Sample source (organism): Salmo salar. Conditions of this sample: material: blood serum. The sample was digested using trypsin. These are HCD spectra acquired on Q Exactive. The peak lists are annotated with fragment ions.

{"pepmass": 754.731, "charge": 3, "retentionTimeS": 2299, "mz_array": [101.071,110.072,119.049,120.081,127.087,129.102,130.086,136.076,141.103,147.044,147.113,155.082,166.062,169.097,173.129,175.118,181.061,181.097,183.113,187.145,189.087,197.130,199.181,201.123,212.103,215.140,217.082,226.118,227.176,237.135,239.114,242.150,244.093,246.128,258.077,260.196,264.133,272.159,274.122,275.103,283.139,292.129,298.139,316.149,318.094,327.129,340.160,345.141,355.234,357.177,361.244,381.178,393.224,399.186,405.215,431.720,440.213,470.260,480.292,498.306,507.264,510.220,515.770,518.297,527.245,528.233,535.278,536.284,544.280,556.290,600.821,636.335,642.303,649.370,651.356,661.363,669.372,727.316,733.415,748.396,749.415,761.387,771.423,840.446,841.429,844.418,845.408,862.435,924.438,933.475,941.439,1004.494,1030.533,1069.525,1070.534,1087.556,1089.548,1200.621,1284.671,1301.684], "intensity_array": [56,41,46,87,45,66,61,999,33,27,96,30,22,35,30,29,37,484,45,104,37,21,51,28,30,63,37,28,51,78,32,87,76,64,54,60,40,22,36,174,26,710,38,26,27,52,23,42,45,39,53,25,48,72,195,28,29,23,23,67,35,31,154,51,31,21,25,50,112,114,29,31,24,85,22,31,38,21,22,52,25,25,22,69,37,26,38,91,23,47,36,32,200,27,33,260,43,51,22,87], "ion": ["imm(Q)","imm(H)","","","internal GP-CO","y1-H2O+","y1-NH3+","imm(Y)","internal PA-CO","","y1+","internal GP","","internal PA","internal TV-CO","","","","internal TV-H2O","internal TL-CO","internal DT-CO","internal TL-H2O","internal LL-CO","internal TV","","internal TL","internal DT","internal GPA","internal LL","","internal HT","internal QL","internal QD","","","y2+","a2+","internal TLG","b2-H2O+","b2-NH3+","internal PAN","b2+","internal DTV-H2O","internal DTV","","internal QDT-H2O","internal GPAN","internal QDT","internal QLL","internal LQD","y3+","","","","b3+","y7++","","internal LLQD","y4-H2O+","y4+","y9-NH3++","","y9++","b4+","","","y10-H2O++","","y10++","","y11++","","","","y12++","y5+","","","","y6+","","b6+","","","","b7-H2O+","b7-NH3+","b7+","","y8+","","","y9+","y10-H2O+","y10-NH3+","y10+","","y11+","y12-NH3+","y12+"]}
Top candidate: YQLLQDTVTLGPANSYHTLK
P(correct): 99%
Not ruled out: -
Modified residues: none
Theoretical neutral mass: 2261.1692 Da
Explained intensity: 73%
Cleavages seen: 17 of 19
Source protein: Venom factor isoform X1 (LOC106592053, A0ABM3DZ83)
Protein positions: 109-128
Observed mass: 2261.171 Da
Residues the ladder does not order: Y1-Q2, Q5-D6